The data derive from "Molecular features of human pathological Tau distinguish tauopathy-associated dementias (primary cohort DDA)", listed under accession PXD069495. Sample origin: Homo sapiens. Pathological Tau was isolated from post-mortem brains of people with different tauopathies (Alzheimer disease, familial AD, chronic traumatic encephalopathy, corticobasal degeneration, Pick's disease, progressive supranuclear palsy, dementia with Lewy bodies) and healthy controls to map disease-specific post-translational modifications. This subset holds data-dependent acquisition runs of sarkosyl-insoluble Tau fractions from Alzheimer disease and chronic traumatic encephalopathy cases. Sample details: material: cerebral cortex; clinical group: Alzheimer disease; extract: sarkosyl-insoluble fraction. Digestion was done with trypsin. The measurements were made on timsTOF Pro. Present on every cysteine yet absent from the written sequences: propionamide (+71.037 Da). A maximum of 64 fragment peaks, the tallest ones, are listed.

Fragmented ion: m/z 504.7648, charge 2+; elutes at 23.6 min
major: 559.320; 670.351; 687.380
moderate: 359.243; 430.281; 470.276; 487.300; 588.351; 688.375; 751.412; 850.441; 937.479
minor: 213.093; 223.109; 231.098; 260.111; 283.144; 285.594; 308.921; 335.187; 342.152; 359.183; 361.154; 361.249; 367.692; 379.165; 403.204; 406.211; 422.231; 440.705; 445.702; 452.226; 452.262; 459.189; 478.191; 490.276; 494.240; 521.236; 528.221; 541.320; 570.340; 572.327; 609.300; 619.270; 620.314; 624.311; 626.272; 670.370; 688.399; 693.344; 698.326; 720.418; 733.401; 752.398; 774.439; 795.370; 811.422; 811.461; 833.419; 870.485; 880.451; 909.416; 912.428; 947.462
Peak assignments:
y3+ +LAR: 359.24
y4+ +A: 430.28
y5+ +E: 559.32
y6+ +Q: 687.38
y7+ +Y: 850.44
y8+ +S: 937.48
y5-H2O+: 541.32
y6-NH3+: 670.35
y6-H2O++: 335.19
y7-NH3+: 833.42
int. SYQ-H2O: 361.15
int. SYQ: 379.17
Suggested sequence: ASYQEALAR, probability 99%
Modified residues: none | Cleavages seen: 6 of 8 | Protein: Glial fibrillary acidic protein (GFAP, P14136) | Taxon: Homo sapiens | Cleavage: one end was not made by the enzyme